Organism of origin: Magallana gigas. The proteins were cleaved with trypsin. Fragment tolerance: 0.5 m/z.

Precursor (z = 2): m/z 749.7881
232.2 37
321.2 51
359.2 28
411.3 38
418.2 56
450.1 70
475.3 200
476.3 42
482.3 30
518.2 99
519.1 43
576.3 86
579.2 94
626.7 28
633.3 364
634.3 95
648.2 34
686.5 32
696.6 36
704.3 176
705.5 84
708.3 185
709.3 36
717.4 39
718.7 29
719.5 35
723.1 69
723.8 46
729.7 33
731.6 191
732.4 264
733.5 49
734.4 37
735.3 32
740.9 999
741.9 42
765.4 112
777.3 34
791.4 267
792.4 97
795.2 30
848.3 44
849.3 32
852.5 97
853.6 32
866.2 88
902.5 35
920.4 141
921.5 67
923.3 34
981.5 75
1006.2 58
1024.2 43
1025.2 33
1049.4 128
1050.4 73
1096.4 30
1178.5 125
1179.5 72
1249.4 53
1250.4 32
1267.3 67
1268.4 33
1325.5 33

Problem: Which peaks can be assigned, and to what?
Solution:
232.2: y2 +GR
418.2: y3 +W
475.3: y4 +G
576.3: y5 +T
633.3: y6 +G
704.3: y7 +A
791.4: y8 +S
920.4: y9 +E
1049.4: y10 +E
1178.5: y11 +E
321.2: b2 +C[Carbamidomethyl]C[Carbamidomethyl]
450.1: b3 +E
579.2: b4 +E
708.3: b5 +E
795.2: b6 +S
866.2: b7 +A
923.3: b8 +G
1024.2: b9 +T
1267.3: b11 +GW
902.5: y9-H2O
777.3: b6-H2O
848.3: b7-H2O
1249.4: b11-H2O
740.9: precursor-H2O++
476.3: y4 isotope
634.3: y6 isotope
705.5: y7 isotope
709.3: b5 isotope
792.4: y8 isotope
921.5: y9 isotope
1025.2: b9 isotope
1050.4: y10 isotope
1179.5: y11 isotope
1250.4: b11-H2O isotope
1268.4: b11 isotope

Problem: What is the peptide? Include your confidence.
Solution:
1. C[Carbamidomethyl]C[Carbamidomethyl]EEESAGTGWGR (confident, 99%)